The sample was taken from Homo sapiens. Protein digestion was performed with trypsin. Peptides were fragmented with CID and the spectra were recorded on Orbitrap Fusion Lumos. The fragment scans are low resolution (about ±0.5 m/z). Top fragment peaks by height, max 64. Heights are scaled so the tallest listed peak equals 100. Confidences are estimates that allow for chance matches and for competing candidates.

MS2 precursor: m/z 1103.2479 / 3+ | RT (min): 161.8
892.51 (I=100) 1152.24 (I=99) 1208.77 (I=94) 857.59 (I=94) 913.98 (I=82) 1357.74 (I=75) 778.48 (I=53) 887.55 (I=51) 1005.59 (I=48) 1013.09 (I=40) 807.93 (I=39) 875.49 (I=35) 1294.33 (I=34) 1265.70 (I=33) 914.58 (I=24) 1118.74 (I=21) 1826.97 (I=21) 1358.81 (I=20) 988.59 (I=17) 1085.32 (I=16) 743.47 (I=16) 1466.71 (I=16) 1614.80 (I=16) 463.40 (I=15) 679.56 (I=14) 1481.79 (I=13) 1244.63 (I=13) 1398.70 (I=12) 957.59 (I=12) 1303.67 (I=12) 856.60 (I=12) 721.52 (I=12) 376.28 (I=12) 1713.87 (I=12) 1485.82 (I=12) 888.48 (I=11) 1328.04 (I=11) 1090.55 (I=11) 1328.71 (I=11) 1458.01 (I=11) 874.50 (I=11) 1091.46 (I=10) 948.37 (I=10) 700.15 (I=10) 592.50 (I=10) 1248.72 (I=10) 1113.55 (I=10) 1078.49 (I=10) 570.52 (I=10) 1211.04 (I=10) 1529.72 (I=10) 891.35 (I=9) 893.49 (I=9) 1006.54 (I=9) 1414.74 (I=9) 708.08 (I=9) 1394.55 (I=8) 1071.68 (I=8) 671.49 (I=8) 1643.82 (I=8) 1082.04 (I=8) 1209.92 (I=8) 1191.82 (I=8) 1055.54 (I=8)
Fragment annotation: 376.28 (y1); 463.40 (y2); 592.50 (y3); 721.52 (y4); 778.48 (y5); 892.51 (y6); 1005.59 (y7); 1118.74 (y8); 1265.70 (y9); 1481.79 (y11); 1211.04 (y20 2+); 570.52 (b3); 671.49 (b4); 887.55 (b6); 1113.55 (b8); 1244.63 (b9); 1357.74 (b10); 679.56 (b10 2+); 1414.74 (b11); 708.08 (b11 2+); 1485.82 (b12); 743.47 (b12 2+); 1614.80 (b13); 807.93 (b13 2+); 1713.87 (b14); 857.59 (b14 2+); 1826.97 (b15); 913.98 (b15 2+); 957.59 (b16 2+); 1152.24 (b19 2+); 1208.77 (b20 2+); 1294.33 (b22 2+); 874.50 (y6-H2O); 875.49 (y6-NH3); 988.59 (y7-NH3); 1248.72 (y9-NH3); 1013.09 (b17-H2O 2+); 1458.01 (b25-H2O 2+); 1466.71 (b25 2+ or y25-H2O 2+); 888.48 (b6 isotope); 893.49 (y6 isotope); 1006.54 (y7 isotope)
Top hit: (tmt)-QLVTSEPEMIGAEVISEFLINGEESK(tmt)
Probability: 99%
Modifications: a TMT 6/10/11-plex tag on the N-terminus and a TMT 6/10/11-plex tag on K26 | Calculated mass: 3306.7311 Da | Intensity explained: 83% | Bonds covered: 21 of 25 | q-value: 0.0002 | From protein: Trafficking protein particle complex subunit 8 (TRAPPC8, Q9Y2L5) | Residues: 795-820 | Measured neutral mass: 3306.722 Da | Residues whose order the peaks leave open: Q1-V3, S5-E6, P7-E8